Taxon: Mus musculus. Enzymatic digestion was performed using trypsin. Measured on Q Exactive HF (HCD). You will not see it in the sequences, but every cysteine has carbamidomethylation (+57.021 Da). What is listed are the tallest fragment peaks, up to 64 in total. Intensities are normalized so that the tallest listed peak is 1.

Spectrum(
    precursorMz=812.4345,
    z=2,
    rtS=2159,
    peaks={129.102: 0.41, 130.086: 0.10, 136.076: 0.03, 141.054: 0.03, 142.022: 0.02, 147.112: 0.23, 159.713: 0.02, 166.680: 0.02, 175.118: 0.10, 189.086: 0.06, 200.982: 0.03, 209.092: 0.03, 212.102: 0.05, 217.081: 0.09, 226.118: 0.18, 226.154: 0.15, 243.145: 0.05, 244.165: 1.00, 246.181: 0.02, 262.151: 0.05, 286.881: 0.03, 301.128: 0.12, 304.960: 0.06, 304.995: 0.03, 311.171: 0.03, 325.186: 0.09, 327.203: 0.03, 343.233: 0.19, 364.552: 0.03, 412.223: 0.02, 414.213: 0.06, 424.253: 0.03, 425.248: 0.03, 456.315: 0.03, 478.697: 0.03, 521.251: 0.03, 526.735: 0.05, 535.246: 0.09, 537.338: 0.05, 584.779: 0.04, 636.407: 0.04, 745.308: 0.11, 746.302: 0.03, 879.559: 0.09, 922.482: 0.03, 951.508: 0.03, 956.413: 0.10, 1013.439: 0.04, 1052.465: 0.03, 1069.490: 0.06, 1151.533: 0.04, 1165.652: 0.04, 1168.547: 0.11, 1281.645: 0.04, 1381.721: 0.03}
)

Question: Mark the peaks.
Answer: 147.112: y1 +K; 244.165: y2 +P; 343.233: y3 +V; 456.315: y4 +I; 879.559: y8; 1165.652: y11 +GND; 217.081: b2 +SE; 745.308: b7; 956.413: b9 +PN; 1069.490: b10 +I; 535.246: b10 2+; 1168.547: b11 +V; 584.779: b11 2+; 1281.645: b12 +I; 129.102: y1-H2O; 130.086: y1-NH3; 226.154: y2-H2O; 1052.465: b10-NH3; 526.735: b10-NH3 2+; 1151.533: b11-NH3; 189.086: a2; 212.102: PN internal; 243.145: NK internal; 325.186: PNI internal; 327.203: NIV internal; 424.253: PNIV internal; 537.338: PNIVI internal; 636.407: PNIVIV internal

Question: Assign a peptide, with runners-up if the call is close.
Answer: SENKGNDPNIVIVPK 0.99